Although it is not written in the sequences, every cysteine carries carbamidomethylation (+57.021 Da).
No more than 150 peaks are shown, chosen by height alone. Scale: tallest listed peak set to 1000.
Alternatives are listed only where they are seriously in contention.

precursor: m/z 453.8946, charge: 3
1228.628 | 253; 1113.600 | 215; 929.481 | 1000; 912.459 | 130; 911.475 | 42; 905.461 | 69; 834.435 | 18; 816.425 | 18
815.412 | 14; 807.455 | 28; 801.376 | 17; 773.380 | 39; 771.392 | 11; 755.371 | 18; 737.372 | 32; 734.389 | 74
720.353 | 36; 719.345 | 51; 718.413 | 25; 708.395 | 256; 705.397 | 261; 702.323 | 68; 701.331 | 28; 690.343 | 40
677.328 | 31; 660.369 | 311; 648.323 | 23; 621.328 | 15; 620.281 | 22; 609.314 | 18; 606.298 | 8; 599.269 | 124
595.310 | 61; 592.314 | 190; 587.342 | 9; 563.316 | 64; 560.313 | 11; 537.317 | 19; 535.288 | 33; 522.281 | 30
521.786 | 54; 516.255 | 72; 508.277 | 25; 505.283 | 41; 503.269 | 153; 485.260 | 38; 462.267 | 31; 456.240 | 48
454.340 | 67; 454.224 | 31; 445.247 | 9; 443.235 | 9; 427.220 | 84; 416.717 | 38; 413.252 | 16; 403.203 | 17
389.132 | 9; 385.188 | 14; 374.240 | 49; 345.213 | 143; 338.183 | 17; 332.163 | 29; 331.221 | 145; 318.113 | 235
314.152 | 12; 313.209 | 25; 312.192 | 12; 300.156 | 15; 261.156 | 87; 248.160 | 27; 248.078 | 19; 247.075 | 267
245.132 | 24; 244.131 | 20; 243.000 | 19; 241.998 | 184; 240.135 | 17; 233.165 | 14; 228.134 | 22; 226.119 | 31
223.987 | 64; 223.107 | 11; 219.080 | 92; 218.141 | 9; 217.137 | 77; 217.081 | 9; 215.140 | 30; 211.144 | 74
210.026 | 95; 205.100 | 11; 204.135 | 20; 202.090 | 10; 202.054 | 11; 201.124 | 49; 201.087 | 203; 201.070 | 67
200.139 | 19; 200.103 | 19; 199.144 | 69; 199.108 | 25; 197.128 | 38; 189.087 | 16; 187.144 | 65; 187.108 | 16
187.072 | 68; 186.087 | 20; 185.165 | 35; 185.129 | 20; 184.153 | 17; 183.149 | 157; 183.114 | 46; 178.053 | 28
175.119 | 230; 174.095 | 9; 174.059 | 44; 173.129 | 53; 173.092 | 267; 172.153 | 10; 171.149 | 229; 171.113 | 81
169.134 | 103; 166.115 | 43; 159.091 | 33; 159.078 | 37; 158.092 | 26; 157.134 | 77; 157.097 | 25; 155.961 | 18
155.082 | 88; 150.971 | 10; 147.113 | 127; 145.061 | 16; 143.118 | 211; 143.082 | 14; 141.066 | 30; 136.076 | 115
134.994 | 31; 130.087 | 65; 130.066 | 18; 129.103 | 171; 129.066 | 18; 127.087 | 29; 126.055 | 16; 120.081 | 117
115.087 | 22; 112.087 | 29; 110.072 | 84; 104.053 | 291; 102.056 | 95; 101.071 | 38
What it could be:
* MDAIPITDGDRR (confident)
Molecular formula: C55H94N18O20S
Bond coverage: 9 of 11
Source protein: Calpain-like protein, putative (TB927.1.2260, Q4GYZ5)
Location: 111-122
Protein's organism: Trypanosoma brucei
Measured neutral mass: 1358.662 Da
Peak identities: imm M at 104.053, imm R-NH3 at 112.087, y1-NH3 at 158.092, y2^2 at 166.115, y1 at 175.119, a2 at 219.080, b2 at 247.075, b2 13C at 248.078, int. DAI at 300.156, int. PIT at 312.192, y2-H2O at 313.209, b3 at 318.113, y2 at 331.221, int. TDGD at 389.132, y7^2 at 416.717, int. PITD at 427.220, y8-H2O^2 at 456.240, y4-H2O at 485.260, y4 at 503.269, y9^2 at 521.786, int. PITDGD at 599.269, y6-H2O at 701.331, y6-NH3 at 702.323, y6 at 719.345, y6 13C at 720.353, y8-H2O at 911.475, y8-NH3 at 912.459, y8 at 929.481, y10 at 1113.600, y11 at 1228.628

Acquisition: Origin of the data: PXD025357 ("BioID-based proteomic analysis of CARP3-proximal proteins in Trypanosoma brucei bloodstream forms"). Sample organism: Trypanosoma brucei. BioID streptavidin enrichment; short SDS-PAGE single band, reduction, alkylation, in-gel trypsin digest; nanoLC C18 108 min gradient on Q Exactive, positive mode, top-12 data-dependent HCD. The sample: material: cells; time: bloodstream form. The protease here was trypsin. Data were collected on Q Exactive. Peaks come from MaxQuant's processed lists, in which most multiply charged fragments are given as 1+.